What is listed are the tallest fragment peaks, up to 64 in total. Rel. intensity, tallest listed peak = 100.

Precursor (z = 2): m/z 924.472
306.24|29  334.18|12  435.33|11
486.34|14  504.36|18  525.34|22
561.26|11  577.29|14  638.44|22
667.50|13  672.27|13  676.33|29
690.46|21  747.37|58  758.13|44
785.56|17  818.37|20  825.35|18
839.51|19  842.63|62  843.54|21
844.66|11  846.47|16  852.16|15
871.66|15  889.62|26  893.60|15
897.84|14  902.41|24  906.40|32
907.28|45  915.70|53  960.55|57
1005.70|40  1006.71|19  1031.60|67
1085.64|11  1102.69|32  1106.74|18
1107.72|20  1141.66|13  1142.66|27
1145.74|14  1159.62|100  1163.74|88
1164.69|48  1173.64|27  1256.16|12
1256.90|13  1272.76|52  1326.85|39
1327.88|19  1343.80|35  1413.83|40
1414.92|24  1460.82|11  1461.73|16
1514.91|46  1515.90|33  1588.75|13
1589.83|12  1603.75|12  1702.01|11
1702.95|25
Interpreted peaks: 306.24 (a2) | 334.18 (b2) | 435.33 (b3) | 504.36 (b4-H2O) | 525.34 (y4) | 638.44 (y5) | 667.50 (b5-H2O) | 758.13 (y13++) | 785.56 (y6) | 839.51 (y14++) | 842.63 (y7) | 915.70 (prec-H2O++) | 1005.70 (y8) | 1006.71 (y8 isotope) | 1106.74 (y9) | 1145.74 (y10-H2O) | 1163.74 (y10) | 1164.69 (y10 isotope) | 1326.85 (y11) | 1327.88 (y11 isotope) | 1413.83 (y12) | 1414.92 (y12 isotope) | 1460.82 (b12) | 1514.91 (y13) | 1515.90 (y13 isotope) | 1588.75 (b13) | 1589.83 (b13 isotope) | 1702.01 (b14)
Candidate: (cam)-LYTSYGTYGFLHQIK [leaning]

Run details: The sample material stems from Staphylococcus aureus subsp. aureus str. Newman. Sample conditions: strain: Newman; material: cells; medium: chemically defined medium without methionine; treatment: methionine addition after methionine deprivation; dose: 10 mM methionine; time: 60 min after methionine addition; method: Orbitrap Elite, label-free. Proteins were proteolysed with trypsin. Which fragmentation method? CID. Fragment tolerance: 0.5 m/z.